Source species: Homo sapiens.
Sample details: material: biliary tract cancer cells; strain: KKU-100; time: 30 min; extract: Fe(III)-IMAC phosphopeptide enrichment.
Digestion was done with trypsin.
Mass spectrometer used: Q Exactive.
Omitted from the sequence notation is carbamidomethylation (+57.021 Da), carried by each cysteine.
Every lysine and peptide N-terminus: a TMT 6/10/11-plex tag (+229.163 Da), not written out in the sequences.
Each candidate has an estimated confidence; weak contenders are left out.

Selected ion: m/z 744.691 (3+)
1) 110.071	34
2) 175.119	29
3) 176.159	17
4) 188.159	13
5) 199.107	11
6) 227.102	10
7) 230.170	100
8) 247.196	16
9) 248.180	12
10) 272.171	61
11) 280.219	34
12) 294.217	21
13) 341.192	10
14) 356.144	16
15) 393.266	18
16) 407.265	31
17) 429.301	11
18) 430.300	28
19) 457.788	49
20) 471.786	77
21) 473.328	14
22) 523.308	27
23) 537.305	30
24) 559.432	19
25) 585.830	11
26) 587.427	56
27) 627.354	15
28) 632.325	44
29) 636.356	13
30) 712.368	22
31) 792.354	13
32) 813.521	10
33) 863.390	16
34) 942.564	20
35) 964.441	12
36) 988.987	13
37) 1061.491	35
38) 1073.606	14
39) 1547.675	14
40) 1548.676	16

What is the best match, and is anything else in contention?
KPEEMPTACPGHS(ph)PR
How sure: 90%

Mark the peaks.
230.170 (tag ion); 471.786 (b4++); 272.171 (y2); 587.427 (b1); 632.325 (y6-H3PO4); 1061.491 (y10-H3PO4); 110.071 (H immonium); 407.265 (b3++); 537.305 (b5++); 175.119 (y1); 294.217 (b1++); 942.564 (b4); 559.432 (a1); 863.390 (y8-H3PO4); 356.144 (int(PEE)); 1548.676 (y14-H3PO4 iso1); 627.354 (b7-H2O++); 1073.606 (b5); 1547.675 (y14-H3PO4); 792.354 (y7-H3PO4); 636.356 (b7++); 964.441 (y9-H3PO4); 199.107 (int(PT)); 585.830 (b6++); 341.192 (y3-H3PO4); 227.102 (int(PE)); 813.521 (b3)

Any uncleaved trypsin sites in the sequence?
No missed sites.

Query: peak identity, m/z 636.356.
Ion: b7++. m/z: 636.356. Corresponds to the first 7 residues (KPEEMPT), charge 2+.

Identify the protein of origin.
SWI/SNF-related matrix-associated actin-dependent regulator of chromatin subfamily A-like protein 1 (SMARCAL1, Q9NZC9), residues 100 to 114.

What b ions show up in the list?
b1, b3, b4, b5, b6 and b7.